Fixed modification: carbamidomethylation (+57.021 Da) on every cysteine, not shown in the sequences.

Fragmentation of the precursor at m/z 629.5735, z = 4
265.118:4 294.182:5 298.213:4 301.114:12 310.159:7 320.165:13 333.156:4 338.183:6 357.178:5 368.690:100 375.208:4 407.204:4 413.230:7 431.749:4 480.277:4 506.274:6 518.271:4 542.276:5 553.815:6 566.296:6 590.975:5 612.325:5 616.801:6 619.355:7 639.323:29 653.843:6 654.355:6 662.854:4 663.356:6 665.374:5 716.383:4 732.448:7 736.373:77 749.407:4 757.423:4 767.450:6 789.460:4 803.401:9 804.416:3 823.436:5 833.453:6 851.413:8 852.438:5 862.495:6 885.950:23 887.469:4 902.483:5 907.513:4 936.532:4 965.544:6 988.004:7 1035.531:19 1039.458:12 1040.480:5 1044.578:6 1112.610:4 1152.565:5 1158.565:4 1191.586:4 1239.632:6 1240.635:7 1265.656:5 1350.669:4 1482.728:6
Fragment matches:
413.230: y3 +HTR
542.276: y4 +E
639.323: y5 +P
320.165: y5^2+
736.373: y6 +P
368.690: y6^2+
851.413: y7 +D
1039.458: y9 +GM
1152.565: y10 +L
1265.656: y11 +L
885.950: y16^2+
590.975: y16^3+
988.004: y18^2+ +GF
298.213: b3 +AIL
301.114: int DQG
333.156: int QGF
357.178: int LDQ
407.204: int PTAH
506.274: int PTAHV
619.355: int PTAHVL
What it could be: {"AILDQGFPTAHVLLGMDPPEHTR": 0.99}
Formula: C112H175N31O33S; Calculated monoisotopic mass: 2514.2689 Da; Error: -1.6 ppm; Intensity explained: 59%; Observed mass: 2514.265 Da; Order taken from the database: A1-L3, D4-Q5, G6-F7, P8-V12, G15-M16, H21-R23

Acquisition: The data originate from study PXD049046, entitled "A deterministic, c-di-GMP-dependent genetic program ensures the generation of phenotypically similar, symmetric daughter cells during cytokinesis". Sample origin: Myxococcus xanthus. Experimental condition: material: cells; treatment: biotin 100 µM and cephalexin 35 µg/ml; time: 4 h; medium: 1% CTT liquid medium; extract: streptavidin enrichment of biotinylated proteins, on-bead tryptic digest. Enzyme: trypsin. Run on Orbitrap Exploris 480, fragmented with HCD.